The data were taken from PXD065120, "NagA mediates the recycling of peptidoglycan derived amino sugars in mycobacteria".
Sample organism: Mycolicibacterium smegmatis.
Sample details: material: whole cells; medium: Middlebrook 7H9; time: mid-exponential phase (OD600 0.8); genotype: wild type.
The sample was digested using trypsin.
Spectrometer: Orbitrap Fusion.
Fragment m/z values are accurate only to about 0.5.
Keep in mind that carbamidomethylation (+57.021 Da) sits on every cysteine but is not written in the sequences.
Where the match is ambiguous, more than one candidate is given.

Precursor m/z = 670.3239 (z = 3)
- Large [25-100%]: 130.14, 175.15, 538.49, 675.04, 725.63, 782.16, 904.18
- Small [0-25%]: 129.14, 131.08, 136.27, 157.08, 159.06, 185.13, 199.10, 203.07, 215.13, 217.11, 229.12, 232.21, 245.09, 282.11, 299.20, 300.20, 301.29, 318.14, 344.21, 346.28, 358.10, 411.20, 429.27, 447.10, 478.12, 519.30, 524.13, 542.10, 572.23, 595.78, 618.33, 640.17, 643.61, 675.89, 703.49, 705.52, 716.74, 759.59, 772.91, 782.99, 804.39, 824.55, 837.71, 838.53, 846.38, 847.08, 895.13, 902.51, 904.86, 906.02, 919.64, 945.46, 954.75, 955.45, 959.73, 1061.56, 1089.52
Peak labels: 175.15 (y_1); 519.30 (y_4); 618.33 (y_5); 705.52 (y_6); 804.39 (y_7); 538.49 (y_9(2+)); 595.78 (y_10(2+)); 675.04 (y_12(2+)); 725.63 (y_13(2+)); 782.16 (y_14(2+)); 846.38 (y_15(2+)); 904.18 (y_16(2+)); 954.75 (y_17(2+)); 203.07 (b_2); 318.14 (b_3); 447.10 (b_4); 157.08 (y_1-H2O); 902.51 (y_8-NH3); 895.13 (y_16-H2O(2+)); 185.13 (b_2-H2O); 300.20 (b_3-H2O); 159.06 (imm W)
Ranking: {"TTDEITGTDRDVSVGTWR": "99%"}
Modifications: none | Share of listed intensity explained: 63% | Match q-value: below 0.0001 | Protein match: L-ectoine synthase (ectC, A0QZ51) | Observed mass: 2007.950 Da